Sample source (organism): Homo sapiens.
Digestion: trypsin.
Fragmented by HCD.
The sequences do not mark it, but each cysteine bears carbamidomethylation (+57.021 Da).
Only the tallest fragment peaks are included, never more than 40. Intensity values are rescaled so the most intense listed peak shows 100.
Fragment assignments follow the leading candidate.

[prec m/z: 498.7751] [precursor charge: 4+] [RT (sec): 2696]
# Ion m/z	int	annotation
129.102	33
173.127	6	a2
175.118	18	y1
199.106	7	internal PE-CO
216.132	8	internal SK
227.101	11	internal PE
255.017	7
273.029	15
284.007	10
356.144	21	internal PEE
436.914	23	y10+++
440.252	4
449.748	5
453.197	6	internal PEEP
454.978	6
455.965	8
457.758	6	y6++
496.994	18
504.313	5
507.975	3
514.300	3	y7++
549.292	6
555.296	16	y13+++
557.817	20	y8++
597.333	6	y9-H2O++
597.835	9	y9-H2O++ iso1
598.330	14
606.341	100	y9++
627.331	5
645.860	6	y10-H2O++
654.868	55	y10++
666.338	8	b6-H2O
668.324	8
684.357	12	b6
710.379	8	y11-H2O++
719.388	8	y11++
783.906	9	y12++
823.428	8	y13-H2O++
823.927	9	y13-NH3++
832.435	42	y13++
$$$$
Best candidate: LSKPEEPPSIWRLFHR
Assignment confidence: 99%
Modifications: none | Protein: DNA-directed primase/polymerase protein (PRIMPOL, Q96LW4) | Position in protein: 32-47 | Precursor neutral mass: 1991.071 Da | Order not fixed by the main ion series: L1-K3, W11-H15